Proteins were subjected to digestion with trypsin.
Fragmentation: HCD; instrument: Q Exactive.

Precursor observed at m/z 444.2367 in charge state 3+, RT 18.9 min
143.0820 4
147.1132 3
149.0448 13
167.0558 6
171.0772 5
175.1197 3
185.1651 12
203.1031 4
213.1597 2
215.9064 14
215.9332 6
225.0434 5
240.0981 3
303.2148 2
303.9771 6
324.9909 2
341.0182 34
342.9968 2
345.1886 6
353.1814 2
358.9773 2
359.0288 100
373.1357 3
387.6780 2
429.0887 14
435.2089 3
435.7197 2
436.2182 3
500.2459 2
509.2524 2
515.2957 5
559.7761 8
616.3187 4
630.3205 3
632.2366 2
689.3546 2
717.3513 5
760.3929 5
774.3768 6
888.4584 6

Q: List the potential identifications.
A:
  VLTEQAEQERK (prob. 0.99)

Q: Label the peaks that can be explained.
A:
147.1132 y1
185.1651 a2
213.1597 b2
303.2148 y2
436.2182 y7-NH3 2+
500.2459 y8-H2O 2+
509.2524 y8 2+
559.7761 y9 2+
616.3187 y10 2+
689.3546 y5
760.3929 y6
888.4584 y7

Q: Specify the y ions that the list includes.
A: y1, y2, y5, y6, y7, y8, y9 and y10.

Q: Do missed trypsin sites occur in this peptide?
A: 1, namely after R10.

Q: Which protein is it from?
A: UPF0415 protein C7orf25 homolog (Q1LZE8), residues 275 to 285; it is shared, with other genes numbering 1.